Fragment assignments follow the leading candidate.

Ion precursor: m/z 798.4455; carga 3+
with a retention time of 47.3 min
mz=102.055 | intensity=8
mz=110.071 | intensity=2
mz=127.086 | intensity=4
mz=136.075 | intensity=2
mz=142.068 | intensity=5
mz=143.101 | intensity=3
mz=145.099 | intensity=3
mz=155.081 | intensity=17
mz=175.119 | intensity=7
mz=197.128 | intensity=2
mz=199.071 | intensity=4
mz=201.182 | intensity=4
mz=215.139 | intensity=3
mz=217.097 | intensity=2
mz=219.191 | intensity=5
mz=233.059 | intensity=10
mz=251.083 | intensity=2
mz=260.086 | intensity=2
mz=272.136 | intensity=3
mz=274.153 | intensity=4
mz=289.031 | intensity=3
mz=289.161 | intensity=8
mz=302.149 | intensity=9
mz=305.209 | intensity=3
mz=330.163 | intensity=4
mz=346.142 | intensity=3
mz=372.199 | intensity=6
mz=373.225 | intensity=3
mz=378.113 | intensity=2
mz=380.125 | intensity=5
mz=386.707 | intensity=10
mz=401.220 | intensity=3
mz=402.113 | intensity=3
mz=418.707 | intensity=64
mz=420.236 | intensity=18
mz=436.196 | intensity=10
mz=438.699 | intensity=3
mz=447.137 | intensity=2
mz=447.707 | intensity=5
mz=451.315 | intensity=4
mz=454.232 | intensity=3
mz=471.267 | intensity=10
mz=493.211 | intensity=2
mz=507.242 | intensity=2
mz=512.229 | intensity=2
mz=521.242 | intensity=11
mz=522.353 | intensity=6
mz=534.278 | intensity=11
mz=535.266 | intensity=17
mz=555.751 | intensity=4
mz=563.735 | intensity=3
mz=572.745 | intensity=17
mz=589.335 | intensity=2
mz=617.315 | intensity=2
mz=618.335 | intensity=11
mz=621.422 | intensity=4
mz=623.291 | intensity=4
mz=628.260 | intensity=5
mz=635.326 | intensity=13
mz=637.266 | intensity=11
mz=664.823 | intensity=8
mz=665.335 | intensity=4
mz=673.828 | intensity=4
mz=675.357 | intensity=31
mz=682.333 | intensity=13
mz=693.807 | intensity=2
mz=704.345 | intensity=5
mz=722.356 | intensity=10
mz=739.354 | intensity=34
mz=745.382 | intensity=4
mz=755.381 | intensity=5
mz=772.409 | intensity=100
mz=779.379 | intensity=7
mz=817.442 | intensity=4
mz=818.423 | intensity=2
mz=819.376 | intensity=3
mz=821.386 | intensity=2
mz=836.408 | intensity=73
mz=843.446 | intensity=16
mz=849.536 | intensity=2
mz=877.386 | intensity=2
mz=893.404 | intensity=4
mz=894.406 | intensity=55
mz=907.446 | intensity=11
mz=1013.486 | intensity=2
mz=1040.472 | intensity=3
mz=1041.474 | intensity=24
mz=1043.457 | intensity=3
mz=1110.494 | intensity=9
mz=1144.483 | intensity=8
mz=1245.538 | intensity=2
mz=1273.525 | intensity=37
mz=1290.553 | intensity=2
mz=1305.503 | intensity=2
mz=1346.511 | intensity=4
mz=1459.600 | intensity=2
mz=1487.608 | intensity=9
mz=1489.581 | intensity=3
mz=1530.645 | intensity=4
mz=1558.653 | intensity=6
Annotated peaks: b9-H2O 2+ = 664.823; y2 = 522.353; y1 = 451.315; b4 = 817.442; b9 2+ = 673.828; y3 = 621.422; tag ion = 305.209; b2 = 589.335; y5 = 849.536; H immonium = 110.071
Putative peptide: [iTRAQ8plex]-FHIDPDTDTVVDIVAK[iTRAQ8plex], 90%
Elemental formula: C94[13C]14H173N25[15N]2O33; Theoretical neutral mass: 2392.3099 Da; Intensity explained: 4%; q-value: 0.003; Source protein: Protein DIS3 homolog (C7M84_000774, A0A3R7PXU6); Location: 492-507; Protein's organism: Penaeus vannamei

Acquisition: Sample organism: Penaeus vannamei. Enzyme used for proteolysis: trypsin. Instrument = Q Exactive HF.